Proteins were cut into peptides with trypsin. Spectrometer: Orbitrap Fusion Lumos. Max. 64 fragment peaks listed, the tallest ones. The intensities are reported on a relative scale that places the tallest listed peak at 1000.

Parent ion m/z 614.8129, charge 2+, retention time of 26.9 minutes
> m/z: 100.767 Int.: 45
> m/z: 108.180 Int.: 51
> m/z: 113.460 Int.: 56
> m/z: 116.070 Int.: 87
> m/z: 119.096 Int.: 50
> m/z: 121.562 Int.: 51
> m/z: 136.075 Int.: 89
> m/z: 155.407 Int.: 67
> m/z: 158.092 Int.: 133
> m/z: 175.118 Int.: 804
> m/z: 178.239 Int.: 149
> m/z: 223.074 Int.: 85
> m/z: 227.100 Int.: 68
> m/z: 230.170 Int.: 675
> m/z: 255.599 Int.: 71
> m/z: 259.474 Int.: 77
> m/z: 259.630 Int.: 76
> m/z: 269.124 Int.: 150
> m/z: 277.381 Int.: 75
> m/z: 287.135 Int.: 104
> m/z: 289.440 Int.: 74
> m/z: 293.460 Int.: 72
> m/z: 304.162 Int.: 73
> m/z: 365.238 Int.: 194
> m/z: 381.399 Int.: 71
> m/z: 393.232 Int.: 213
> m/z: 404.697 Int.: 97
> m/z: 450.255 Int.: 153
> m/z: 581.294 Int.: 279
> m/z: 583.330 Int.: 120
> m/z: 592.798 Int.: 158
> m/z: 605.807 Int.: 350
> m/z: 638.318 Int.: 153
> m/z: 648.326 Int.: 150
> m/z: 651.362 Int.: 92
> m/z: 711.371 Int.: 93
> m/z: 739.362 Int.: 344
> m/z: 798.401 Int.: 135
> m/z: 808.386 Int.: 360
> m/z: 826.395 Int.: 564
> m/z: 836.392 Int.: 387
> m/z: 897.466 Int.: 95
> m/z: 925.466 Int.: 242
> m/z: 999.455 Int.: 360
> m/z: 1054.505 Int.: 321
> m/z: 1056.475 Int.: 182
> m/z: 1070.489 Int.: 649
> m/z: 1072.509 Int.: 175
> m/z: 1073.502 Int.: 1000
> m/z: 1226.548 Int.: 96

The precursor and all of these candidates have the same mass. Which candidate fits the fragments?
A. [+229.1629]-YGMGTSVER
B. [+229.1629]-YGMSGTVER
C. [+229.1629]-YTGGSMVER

A - [+229.1629]-YGMGTSVER. Matches among the b and y ions: 12 for A, 10 for B and 7 for C.

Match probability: 0.99
Annotation: 175.118: y1+; 230.170: tag ion; 826.395: b6+; 836.392: y8+; 808.386: b6-H2O+; 605.807: parent-H2O++; 739.362: b5+; 1054.505: b8+; 581.294: b3+; 925.466: b7+; 393.232: b1+; 365.238: a1+; 450.255: b2+; 638.318: b4+; 648.326: y6+; 798.401: a6+; 158.092: y1-NH3+; 287.135: y2-NH3+; 897.466: a7+; 711.371: a5+; 136.075: Y immonium; 304.162: y2+